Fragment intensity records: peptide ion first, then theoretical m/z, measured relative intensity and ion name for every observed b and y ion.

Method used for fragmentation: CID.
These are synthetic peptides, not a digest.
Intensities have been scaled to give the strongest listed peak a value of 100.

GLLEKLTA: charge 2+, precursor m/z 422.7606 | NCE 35
[171.113:30] b2
[191.103:9] y2
[284.197:23] b3
[304.187:3] y3
[337.708:81] y6^2
[378.237:14] b7^2
[394.250:7] y7^2
[413.239:72] b4
[432.282:14] y4
[541.334:4] b5
[561.324:55] y5
[654.419:16] b6
[674.408:100] y6
[755.466:27] b7

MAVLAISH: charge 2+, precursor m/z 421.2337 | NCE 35
[156.077:5] y1
[203.085:58] b2
[243.109:14] y2
[302.153:61] b3
[320.195:15] y6^2
[355.713:3] y7^2
[356.193:26] y3
[427.230:44] y4
[486.274:17] b5
[540.314:89] y5
[599.359:6] b6
[639.382:100] y6
[686.391:1] b7
[710.420:27] y7

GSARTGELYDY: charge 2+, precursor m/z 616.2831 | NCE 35
[182.081:9] y1
[216.098:3] b3
[237.127:1] b5^2
[297.108:40] y2
[372.199:8] b4
[386.701:3] b8^2
[460.171:19] y3
[468.233:14] b9^2
[473.247:5] b5
[508.738:3] y8^2
[525.746:100] b10^2
[530.268:5] b6
[544.256:6] y9^2
[573.255:23] y4
[587.772:6] y10^2
[659.311:24] b7
[702.298:5] y5
[759.320:4] y6
[772.395:45] b8
[860.367:6] y7
[935.458:82] b9
[1016.468:1] y8
[1050.485:27] b10

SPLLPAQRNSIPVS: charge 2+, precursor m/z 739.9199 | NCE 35
[298.176:6] b3
[302.171:29] y3
[411.260:12] b4
[415.255:1] y4
[532.796:3] b10^2
[534.793:2] y10^2
[589.338:9] b11^2
[591.336:3] y11^2
[637.864:6] b12^2
[647.878:1] y12^2
[687.399:17] b13^2
[696.404:1] y13^2
[707.409:4] b7
[772.431:3] y7
[863.510:1] b8
[900.490:1] y8
[971.527:1] y9
[977.553:2] b9
[1064.585:2] b10
[1068.580:50] y10
[1177.669:100] b11
[1181.664:3] y11

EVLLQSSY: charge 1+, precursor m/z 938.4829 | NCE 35
[269.113:2] y2
[342.202:13] b3
[356.145:4] y3
[455.286:17] b4
[484.204:43] y4
[583.345:60] b5
[597.288:43] y5
[670.377:55] b6
[710.372:40] y6
[757.409:100] b7
[809.440:3] y7

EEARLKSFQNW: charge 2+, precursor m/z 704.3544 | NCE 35
[205.097:2] y1
[259.092:3] b2
[300.161:2] b5^2
[319.140:14] y2
[330.130:2] b3
[364.208:1] b6^2
[405.201:3] y6^2
[407.725:2] b7^2
[447.199:8] y3
[461.743:4] y7^2
[481.259:4] b8^2
[486.231:16] b4
[539.793:3] y8^2
[545.288:9] b9^2
[575.312:100] y9^2
[594.267:28] y4
[599.315:14] b5
[602.309:45] b10^2
[639.833:32] y10^2
[681.299:43] y5
[727.410:50] b6
[809.394:8] y6
[814.442:6] b7
[922.478:7] y7
[961.510:20] b8
[1078.579:1] y8
[1089.569:32] b9
[1203.612:3] b10

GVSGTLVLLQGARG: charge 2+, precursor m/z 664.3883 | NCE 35
[232.140:4] y2
[244.129:4] b3
[301.151:4] b4
[303.178:9] y3
[357.716:4] y7^2
[360.199:42] y4
[402.198:9] b5
[488.258:56] y5
[514.317:11] y10^2
[515.282:16] b6
[542.827:9] y11^2
[586.343:29] y12^2
[601.342:80] y6
[614.351:44] b7
[626.872:100] b13^2
[635.878:31] y13^2
[714.426:78] y7
[727.435:29] b8
[813.494:56] y8
[840.519:24] b9
[926.578:27] y9
[968.578:29] b10
[1025.599:7] b11
[1027.626:9] y10
[1084.647:7] y11
[1096.636:13] b12

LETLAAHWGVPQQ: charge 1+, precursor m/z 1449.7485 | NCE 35
[714.357:1] y6
[736.399:7] b7
[851.416:6] y7
[922.453:20] y8
[979.500:17] b9
[993.490:1] y9
[1078.568:100] b10
[1175.621:2] b11
[1207.622:3] y11
[1303.679:6] b12

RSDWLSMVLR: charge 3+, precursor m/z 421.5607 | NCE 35
[175.119:4] y1
[259.660:16] y4^2
[273.127:4] b4^2
[288.203:22] y2
[303.176:89] y5^2
[329.669:73] b5^2
[359.167:20] b3
[373.185:53] b6^2
[387.271:51] y3
[438.705:11] b7^2
[452.757:4] y7^2
[488.239:29] b8^2
[510.271:4] y8^2
[518.312:42] y4
[544.781:4] b9^2
[545.247:38] b4
[605.344:100] y5
[658.331:51] b5
[745.363:13] b6
[876.403:4] b7

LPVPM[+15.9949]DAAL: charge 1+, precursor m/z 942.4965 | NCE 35
[554.301:2] b5
[633.291:100] y6
[669.328:11] b6
[732.360:6] y7
[740.365:10] b7
[811.402:22] b8
[829.412:5] y8

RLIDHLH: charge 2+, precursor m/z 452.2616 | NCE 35
[156.077:61] y1
[269.161:14] y2
[270.192:3] b2
[318.185:9] b5^2
[374.211:16] y6^2
[374.727:11] b6^2
[383.277:4] b3
[406.220:34] y3
[498.303:56] b4
[521.247:3] y4
[635.362:21] b5
[747.415:3] y6
[748.446:100] b6

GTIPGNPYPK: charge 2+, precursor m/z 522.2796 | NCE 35
[244.166:4] y2
[272.160:6] b3
[369.213:4] b4
[386.703:78] y7^2
[426.235:2] b5
[443.245:17] y8^2
[493.769:1] y9^2
[504.282:18] y4
[540.278:2] b6
[618.325:1] y5
[675.346:5] y6
[772.399:100] y7
[800.394:3] b8
[897.446:6] b9

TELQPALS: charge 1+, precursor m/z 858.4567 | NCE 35
[344.182:3] b3
[387.224:45] y4
[472.240:9] b4
[515.282:2] y5
[569.293:1] b5
[628.366:5] y6
[640.330:14] b6
[753.414:100] b7